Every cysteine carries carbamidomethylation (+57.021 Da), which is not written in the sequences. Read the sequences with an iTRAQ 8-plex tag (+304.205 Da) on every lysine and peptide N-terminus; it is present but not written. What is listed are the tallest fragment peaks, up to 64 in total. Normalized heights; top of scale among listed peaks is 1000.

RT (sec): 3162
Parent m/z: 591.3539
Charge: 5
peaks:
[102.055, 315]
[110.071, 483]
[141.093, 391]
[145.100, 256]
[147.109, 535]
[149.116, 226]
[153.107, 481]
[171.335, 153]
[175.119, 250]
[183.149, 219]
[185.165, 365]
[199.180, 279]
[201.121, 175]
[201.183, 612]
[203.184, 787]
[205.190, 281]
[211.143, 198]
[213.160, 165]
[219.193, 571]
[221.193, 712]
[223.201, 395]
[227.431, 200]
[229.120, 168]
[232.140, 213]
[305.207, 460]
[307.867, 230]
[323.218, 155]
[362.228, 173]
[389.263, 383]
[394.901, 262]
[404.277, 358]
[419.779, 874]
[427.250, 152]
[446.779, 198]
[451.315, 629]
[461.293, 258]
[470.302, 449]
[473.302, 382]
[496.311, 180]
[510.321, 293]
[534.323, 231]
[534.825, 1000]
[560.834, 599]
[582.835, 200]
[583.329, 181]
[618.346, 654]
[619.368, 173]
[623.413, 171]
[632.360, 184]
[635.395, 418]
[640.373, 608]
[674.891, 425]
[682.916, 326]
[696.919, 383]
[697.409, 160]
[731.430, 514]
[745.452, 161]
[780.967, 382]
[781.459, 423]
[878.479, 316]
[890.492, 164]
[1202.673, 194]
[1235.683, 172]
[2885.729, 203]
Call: TKTENPLVLIDEVDKIGR (high)
Intensity explained: 36%
Cleavages seen: 14 of 17
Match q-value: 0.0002
Organism: Capra hircus
Labelled peaks:
Imm-E	102.055
y1	175.119
y2	232.140
y4++	389.263
b2++	419.779
y5++	446.779
b3++	470.302
y6++	496.311
b4++	534.825
y7++	560.834
b5-H2O++	582.835
b5-NH3++	583.329
y8++	618.346
b6++	640.373
y9++	674.891
b7++	696.919
y10++	731.430
y11++	780.967
y8	1235.683

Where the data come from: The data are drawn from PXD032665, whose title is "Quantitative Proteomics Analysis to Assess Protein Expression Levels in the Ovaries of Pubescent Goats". The specimen is from Capra hircus. For digestion, trypsin was used. What were the spectra measured on? Q Exactive HF.